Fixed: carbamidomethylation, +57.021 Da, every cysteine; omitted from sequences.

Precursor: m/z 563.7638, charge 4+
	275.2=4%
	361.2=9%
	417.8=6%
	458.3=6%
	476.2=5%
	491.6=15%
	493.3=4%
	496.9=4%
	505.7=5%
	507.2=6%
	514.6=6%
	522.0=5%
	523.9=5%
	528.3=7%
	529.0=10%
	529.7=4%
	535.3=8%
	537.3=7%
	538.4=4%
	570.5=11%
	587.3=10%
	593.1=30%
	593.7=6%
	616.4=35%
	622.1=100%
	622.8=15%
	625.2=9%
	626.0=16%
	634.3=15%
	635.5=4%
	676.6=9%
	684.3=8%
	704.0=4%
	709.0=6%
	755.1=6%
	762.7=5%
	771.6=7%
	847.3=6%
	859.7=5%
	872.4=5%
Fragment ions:
  275.2 y2
  361.2 a4
  476.2 b5
  491.6 y4
  493.3 b9(2+)
  570.5 y10(2+)
  593.1 y15(3+)
  622.1 y16(3+)
  676.6 y17(3+)
  755.1 y13(2+)
  771.6 b14(2+)
ID: [-17.0265]-QGGYSMHQLQGNKEYGSEKK
Confidence in the match: 99%
Mods: cyclisation to pyroglutamate on the N-terminus; Formula: C96H146N28O33S; Calculated mass: 2251.0328 Da; Error: -3.0 ppm; Bonds covered: 9 of 19; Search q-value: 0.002; Observed mass: 2251.026 Da

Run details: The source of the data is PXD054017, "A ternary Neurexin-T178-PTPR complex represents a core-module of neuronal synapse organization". The study covers Mus musculus and Rattus norvegicus. Experimental condition: material: brain membrane fraction; treatment: affinity purification with anti-NRX3; method: Orbitrap Elite, CID top10. The peptides result from digestion with trypsin. Fragmentation technique: CID. Fragment m/z values are accurate only to about 0.5.